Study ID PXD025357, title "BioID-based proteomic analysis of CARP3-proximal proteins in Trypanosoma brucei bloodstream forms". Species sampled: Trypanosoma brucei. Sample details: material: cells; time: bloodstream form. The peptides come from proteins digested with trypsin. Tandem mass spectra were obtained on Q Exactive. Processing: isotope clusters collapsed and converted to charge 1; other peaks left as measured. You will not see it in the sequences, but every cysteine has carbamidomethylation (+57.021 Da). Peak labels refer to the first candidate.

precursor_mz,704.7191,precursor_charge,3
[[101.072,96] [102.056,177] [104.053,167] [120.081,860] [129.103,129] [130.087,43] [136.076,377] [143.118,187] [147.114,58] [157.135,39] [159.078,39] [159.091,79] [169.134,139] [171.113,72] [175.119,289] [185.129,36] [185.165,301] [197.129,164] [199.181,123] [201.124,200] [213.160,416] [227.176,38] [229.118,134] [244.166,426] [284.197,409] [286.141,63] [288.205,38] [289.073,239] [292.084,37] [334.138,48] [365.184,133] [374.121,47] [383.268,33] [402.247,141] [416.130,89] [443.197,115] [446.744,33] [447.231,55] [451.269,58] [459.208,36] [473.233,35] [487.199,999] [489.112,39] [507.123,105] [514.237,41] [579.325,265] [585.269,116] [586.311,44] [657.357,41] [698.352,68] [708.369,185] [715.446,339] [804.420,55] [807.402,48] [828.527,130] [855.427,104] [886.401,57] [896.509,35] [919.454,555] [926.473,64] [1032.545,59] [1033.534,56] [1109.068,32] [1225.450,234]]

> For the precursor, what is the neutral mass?
Neutral mass = 3 × (m/z − 1.00728) = 2111.135 Da.

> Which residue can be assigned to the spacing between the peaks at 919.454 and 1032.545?
Gap of 113.091 observed, consistent with residue mass 113.084 for leucine or isoleucine (L/I).

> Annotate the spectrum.
104.053 = imm. M; 120.081 = imm. F; 129.103 = y1-18; 130.087 = y1-17; 147.114 = y1; 185.165 = a2; 213.160 = b2; 244.166 = y2; 284.197 = b3; 334.138 = internal-DFA; 383.268 = b4; 443.197 = internal-PVMD; 473.233 = y4; 514.237 = internal-PVMDA; 585.269 = internal-PVMDAA; 586.311 = y5; 657.357 = y6; 804.420 = y7; 919.454 = y8; 1032.545 = y9

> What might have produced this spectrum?
* VLAVPVMDAALIDFALNDPK [confident, 99%]

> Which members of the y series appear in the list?
y1, y2, y4, y5, y6, y7, y8 and y9.

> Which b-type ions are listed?
b2, b3 and b4.

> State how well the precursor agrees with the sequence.
Taking 704.7185 as the calculated m/z, the error equals +0.9 ppm.